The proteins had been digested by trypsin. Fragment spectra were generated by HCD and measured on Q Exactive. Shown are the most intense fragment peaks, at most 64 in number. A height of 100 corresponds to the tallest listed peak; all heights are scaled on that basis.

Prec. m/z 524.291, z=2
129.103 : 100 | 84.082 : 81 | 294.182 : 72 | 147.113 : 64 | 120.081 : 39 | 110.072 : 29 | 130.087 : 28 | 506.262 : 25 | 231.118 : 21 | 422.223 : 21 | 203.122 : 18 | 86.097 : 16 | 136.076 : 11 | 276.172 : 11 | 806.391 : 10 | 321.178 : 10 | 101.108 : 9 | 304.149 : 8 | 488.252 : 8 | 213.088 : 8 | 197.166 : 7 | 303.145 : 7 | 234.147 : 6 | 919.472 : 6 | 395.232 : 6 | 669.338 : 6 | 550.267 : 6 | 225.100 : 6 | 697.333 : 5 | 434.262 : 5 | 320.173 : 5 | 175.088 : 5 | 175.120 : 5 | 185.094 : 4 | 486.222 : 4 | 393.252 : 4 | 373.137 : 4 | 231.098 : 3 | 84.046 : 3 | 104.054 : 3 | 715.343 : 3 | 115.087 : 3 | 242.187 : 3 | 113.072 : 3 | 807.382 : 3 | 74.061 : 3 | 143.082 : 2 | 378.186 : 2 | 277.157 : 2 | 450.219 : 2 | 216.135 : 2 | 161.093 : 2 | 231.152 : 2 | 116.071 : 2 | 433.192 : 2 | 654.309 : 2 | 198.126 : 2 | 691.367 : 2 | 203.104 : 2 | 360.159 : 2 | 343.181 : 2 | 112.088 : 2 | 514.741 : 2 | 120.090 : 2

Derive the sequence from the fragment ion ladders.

Precursor record: m/z 524.291 | charge 2+ | neutral mass 1046.567 Da.

y ladder as read from the C-terminus, with water plus a proton (19.018) as the base:
y1 147.113: +128.095 = K
y2 234.147: +87.034 = S
y3 321.178: +87.031 = S
y4 434.262: +113.084 = L/I
y6 691.367: +257.105 = a gap that may be A + W, or E + Q (this step gives no order)
y7 806.391: +115.024 = D
y8 919.472: +113.081 = L/I
From the final y ion to the full peptide (MH+): 128.10 = K

Partial sequence: KLD[257.105]LSSK. L stands for leucine or isoleucine, which have the same mass.

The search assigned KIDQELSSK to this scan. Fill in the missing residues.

257.105 = QE (calculated 257.101)
The whole peptide comes to 1046.561 Da, against 1046.567 measured.

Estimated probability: 99%
Peak labels:
- 84.05: imm E-H2O
- 84.08: imm K-NH3
- 86.10: imm L/I
- 101.11: a1+
- 129.10: y1-H2O+
- 130.09: y1-NH3+
- 147.11: y1+
- 216.14: y2-H2O+
- 234.15: y2+
- 242.19: b2+
- 304.15: y3-NH3+
- 321.18: y3+
- 373.14: internal DQE
- 434.26: y4+
- 486.22: internal IDQE
- 691.37: y6+
- 806.39: y7+
- 919.47: y8+